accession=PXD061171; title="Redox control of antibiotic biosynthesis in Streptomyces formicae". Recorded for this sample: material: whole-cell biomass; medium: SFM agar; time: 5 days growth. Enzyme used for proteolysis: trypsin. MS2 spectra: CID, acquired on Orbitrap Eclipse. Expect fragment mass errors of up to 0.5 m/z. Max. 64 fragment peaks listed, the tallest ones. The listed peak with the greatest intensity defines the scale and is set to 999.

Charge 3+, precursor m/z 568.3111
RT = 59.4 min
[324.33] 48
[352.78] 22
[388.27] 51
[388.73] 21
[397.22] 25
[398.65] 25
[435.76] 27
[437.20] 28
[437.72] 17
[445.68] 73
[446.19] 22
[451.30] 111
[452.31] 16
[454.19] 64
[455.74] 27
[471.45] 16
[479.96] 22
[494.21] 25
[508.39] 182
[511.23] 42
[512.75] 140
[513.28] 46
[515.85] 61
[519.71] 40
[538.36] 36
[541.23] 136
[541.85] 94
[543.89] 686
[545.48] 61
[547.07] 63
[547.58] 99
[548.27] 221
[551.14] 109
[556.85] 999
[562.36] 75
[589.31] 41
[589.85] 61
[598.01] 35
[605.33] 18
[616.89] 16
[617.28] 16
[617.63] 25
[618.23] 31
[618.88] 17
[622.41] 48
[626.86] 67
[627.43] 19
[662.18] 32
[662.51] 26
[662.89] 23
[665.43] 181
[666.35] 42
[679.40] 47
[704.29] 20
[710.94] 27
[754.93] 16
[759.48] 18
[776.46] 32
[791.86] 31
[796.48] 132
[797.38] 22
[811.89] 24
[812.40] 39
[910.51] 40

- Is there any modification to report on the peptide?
  Affirmative: a TMTpro tag on the N-terminus and a TMTpro tag on K11.

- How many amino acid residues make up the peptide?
  Number of residues: 11.

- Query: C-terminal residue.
  K = lysine.

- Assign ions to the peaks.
  451.30 y1, 508.39 y2, 622.41 y3, 679.40 y4, 397.22 y5++, 665.43 b4, 796.48 b5, 910.51 b6, 512.75 b7++, 541.23 b8++, 626.86 b10++, 548.27 b3-H2O, 538.36 a3, 452.31 y1 isotope, 666.35 b4 isotope, 797.38 b5 isotope

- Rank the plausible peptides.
  [TMTpro]-GGFVMNNGNGK[TMTpro] [99%]

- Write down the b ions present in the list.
  b4, b5, b6, b7, b8 and b10.

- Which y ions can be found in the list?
  y1, y2, y3, y4 and y5.